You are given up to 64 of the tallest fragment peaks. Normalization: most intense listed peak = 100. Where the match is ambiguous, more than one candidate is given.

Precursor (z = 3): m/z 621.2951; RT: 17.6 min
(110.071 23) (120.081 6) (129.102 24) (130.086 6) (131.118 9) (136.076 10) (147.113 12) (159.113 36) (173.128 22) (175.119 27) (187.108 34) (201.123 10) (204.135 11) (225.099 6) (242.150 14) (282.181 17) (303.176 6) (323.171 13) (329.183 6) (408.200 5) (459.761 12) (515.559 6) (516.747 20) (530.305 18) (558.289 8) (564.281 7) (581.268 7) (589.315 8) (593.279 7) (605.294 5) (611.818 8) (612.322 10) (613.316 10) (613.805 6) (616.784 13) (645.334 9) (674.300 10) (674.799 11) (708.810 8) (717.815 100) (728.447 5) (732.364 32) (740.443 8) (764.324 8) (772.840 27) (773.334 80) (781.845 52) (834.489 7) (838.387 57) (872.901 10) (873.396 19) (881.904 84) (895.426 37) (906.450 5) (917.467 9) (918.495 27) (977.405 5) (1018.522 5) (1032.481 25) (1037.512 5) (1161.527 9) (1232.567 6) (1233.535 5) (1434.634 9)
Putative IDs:
1. VSLQSDAEHYSDQVQR (confidence 99%)
Modified residues: none | Formula: C77H120N24O30 | Calculated mass: 1860.8602 Da | Explained intensity: 77% | Backbone bonds with an ion: 14 of 15 | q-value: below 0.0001 | Observed mass: 1860.863 Da | Residues whose order the peaks leave open: Q13-V14
Explained peaks: 110.071: imm. H, 136.076: imm. Y, 159.113: a2, 173.128: int(SL-CO), 175.119: y1, 187.108: b2, 201.123: int(SL), 242.150: int(LQ), 282.181: b3-H2O, 303.176: y2, 323.171: y5 2+, 329.183: int(SLQ), 516.747: y8 2+, 530.305: y4, 581.268: y9 2+, 616.784: y10 2+, 645.334: y5, 674.300: y11 2+, 674.799: y11 2+ iso1, 708.810: y12-H2O 2+, 717.815: y12 2+, 732.364: y6, 772.840: y13-H2O 2+, 773.334: y13-NH3 2+, 781.845: y13 2+, 838.387: y14 2+, 872.901: y15-H2O 2+, 873.396: y15-NH3 2+, 881.904: y15 2+, 895.426: y7, 1032.481: y8, 1161.527: y9, 1232.567: y10, 1434.634: y12

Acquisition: The sample material stems from Scophthalmus maximus. Experimental condition: material: liver lipid droplets; time: 48 hours post-injection; treatment: PBS injection (control). Peptides were generated by digestion with trypsin. Note that the data were acquired on Q Exactive HF with HCD fragmentation.